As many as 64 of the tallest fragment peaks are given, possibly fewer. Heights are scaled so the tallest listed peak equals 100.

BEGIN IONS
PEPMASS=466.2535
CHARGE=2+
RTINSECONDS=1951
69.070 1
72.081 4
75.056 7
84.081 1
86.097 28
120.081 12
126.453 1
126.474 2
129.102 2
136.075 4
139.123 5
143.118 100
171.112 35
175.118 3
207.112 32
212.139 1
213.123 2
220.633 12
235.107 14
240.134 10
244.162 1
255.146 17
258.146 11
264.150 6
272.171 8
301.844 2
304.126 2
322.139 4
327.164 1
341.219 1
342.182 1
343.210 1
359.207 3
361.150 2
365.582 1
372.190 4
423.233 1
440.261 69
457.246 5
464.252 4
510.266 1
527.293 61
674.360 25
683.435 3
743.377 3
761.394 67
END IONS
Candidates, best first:
  GISFSPAPR, probability 99%
Formula: C42H66N12O12
Monoisotopic mass: 930.4923 Da
Share of listed intensity explained: 92%
Bond coverage: 7 of 8
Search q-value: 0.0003
Protein's organism: Sordaria macrospora
Measured neutral mass: 930.492 Da
Order not shown by the fragments: G1-I2
What each peak is:
| m/z | ion |
|---|---|
| 86.10 | immonium L/I |
| 120.08 | immonium F |
| 143.12 | a2 |
| 171.11 | b2 |
| 175.12 | y1 |
| 207.11 | internal SF-CO |
| 220.63 | y4 2+ |
| 235.11 | internal SF |
| 240.13 | b3-H2O |
| 255.15 | y2-NH3 |
| 258.15 | b3 |
| 264.15 | y5 2+ |
| 272.17 | y2 |
| 304.13 | internal SFS-H2O |
| 322.14 | internal SFS |
| 343.21 | y3 |
| 372.19 | y7-H2O 2+ |
| 423.23 | y4-NH3 |
| 440.26 | y4 |
| 457.25 | precursor-H2O 2+ |
| 510.27 | y5-NH3 |
| 527.29 | y5 |
| 674.36 | y6 |
| 743.38 | y7-H2O |
| 761.39 | y7 |

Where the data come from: Sample: Sordaria macrospora. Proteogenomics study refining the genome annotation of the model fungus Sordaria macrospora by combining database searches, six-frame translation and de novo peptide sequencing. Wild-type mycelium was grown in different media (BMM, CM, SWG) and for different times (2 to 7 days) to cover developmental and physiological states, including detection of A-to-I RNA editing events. Experimental condition: strain: R19027 (wild type); genotype: wild type; genome: PRJNA391581; material: mycelium; time: 7 days; medium: BMM liquid medium; method: trypsin digestion, pH 8. The sample was digested using trypsin.